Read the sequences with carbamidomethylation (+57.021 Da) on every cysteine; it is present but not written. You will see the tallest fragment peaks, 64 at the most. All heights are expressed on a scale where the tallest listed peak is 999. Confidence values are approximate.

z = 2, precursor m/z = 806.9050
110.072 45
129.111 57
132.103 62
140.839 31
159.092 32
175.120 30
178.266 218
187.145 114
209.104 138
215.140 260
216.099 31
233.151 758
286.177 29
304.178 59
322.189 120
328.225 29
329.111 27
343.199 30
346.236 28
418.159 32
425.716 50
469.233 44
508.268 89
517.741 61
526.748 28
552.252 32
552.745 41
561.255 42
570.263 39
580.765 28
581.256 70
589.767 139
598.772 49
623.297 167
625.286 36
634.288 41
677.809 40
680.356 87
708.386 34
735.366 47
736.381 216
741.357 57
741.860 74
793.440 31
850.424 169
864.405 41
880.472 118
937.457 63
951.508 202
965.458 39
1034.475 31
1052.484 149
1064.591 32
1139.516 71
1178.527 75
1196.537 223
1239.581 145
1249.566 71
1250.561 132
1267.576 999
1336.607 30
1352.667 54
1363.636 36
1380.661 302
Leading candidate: HALWDLNSDSGAITL
Match probability: 0.99
Molecular formula: C71H109N19O24; Monoisotopic mass: 1611.7893 Da; Precursor error: +3.8 ppm; Matched intensity: 80%; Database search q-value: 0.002; Organism: Rhizobium etli; Cleavage: one end was not made by the enzyme; Residues whose order the peaks leave open: H1-A2
Ions assigned:
m/z 110.072: imm. H
m/z 132.103: y1
m/z 159.092: imm. W
m/z 209.104: b2
m/z 215.140: y2-H2O
m/z 216.099: int SGA
m/z 233.151: y2
m/z 286.177: int AIT
m/z 304.178: b3-H2O
m/z 322.189: b3
m/z 328.225: y3-H2O
m/z 343.199: int GAIT
m/z 346.236: y3
m/z 425.716: b7++
m/z 469.233: b8++
m/z 508.268: b4
m/z 517.741: b9-H2O++
m/z 526.748: b9++
m/z 561.255: b10-H2O++
m/z 570.263: b10++
m/z 589.767: b11-H2O++
m/z 598.772: b11++
m/z 623.297: b5
m/z 625.286: b12-H2O++
m/z 634.288: b12++
m/z 708.386: a6
m/z 736.381: b6
m/z 741.357: b14++
m/z 741.860: b14++ 13C
m/z 850.424: b7
m/z 937.457: b8
m/z 1034.475: b9-H2O
m/z 1052.484: b9
m/z 1139.516: b10
m/z 1178.527: b11-H2O
m/z 1196.537: b11
m/z 1239.581: a12
m/z 1249.566: b12-H2O
m/z 1250.561: b12-NH3
m/z 1267.576: b12
m/z 1352.667: a13
m/z 1363.636: b13-NH3
m/z 1380.661: b13

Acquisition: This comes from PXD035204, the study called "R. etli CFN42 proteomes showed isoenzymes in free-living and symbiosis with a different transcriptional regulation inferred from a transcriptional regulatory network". Source organism: Rhizobium etli CFN 42. The sample: strain: CFN42; material: bacteroids from root nodules; setting: symbiosis with Phaseolus vulgaris; time: 18 days post-inoculation. Cleavage enzyme: trypsin. Instrument used: LTQ. Fragmentation used: HCD.